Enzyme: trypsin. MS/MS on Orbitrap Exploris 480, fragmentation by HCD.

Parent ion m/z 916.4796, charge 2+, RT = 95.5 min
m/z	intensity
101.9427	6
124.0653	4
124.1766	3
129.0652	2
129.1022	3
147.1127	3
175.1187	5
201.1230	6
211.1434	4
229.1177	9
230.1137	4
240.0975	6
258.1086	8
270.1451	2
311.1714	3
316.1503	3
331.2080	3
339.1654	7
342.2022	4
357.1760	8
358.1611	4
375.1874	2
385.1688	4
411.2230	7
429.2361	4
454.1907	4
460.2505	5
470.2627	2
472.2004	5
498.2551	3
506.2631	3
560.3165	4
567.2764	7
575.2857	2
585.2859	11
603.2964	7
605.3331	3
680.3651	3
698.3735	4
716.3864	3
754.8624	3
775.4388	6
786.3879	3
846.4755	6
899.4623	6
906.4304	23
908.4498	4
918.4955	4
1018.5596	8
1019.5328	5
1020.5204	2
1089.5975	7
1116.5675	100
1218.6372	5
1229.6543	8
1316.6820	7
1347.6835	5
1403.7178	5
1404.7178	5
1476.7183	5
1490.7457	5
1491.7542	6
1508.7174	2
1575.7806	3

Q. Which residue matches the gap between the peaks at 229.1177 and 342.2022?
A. Observed 113.0845, residue mass 113.0841, matched to leucine or isoleucine (L/I).

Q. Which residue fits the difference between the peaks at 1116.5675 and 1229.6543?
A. The match is leucine or isoleucine (L/I): gap 113.0868, residue mass 113.0841.

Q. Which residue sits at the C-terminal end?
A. Arginine (R).

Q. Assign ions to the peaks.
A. 175.12 y1 +R | 331.21 y3 +GV | 460.25 y4 +E | 906.43 y8 | 1116.57 y10 +PL | 1229.65 y11 +L | 1316.68 y12 +S | 1403.72 y13 +S | 1490.75 y14 +S | 229.12 b2 +ID | 342.20 b3 +I | 429.24 b4 +S | 603.30 b6 +SS | 716.39 b7 +L | 411.22 b4-H2O | 498.26 b5-H2O | 585.29 b6-H2O | 698.37 b7-H2O | 201.12 a2 | 211.14 internal-LP | 316.15 internal-DIS | 375.19 internal-ISSS | 1404.72 y13 isotope | 1491.75 y14 isotope

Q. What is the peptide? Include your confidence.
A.
1. IDISSSLPLPYADEGVR	99%
Probable second peptide in the scan: EQVEEEATAAGIVDMIK [z=2] - 147.11 y1 | 258.11 b2 | 357.18 b3 | 506.26 y4 | 605.33 y5 | 775.44 y7 | 846.48 y8 | 1018.56 y10 | 1089.60 y11 | 1218.64 y12 | 1347.68 y13 | 1476.72 y14